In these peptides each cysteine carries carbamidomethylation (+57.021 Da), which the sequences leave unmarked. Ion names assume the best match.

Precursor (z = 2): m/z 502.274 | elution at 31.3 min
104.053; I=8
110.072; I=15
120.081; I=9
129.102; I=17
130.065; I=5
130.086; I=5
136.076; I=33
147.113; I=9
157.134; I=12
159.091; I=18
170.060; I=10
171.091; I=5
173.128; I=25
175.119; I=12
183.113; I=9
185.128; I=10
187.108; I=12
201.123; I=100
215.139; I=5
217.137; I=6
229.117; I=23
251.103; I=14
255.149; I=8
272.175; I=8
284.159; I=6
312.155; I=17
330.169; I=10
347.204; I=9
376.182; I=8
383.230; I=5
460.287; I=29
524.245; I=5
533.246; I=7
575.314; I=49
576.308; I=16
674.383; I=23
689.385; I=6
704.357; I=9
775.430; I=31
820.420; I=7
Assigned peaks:
y1	175.12
y3	347.20
y4	460.29
y5	575.31
y6	674.38
y7	775.43
b2	229.12
b3	330.17
b3-H2O	312.16
a2	201.12
int(LT)	215.14
Sequence: DLTVDITAR
Posterior probability: 99%
Elemental formula: C42H74N12O16 | Calculated mass: 1002.5346 Da | Explained intensity: 50% | Backbone bonds with an ion: 6 of 8 | Precursor neutral mass: 1002.533 Da | Residues whose order the peaks leave open: D1-L2, T7-A8

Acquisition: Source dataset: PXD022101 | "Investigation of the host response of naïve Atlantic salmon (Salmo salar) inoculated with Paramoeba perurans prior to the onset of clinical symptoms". The sample was sourced from Salmo salar. enzyme=trypsin. The mass spectrometer used was Q Exactive, with HCD as the fragmentation method.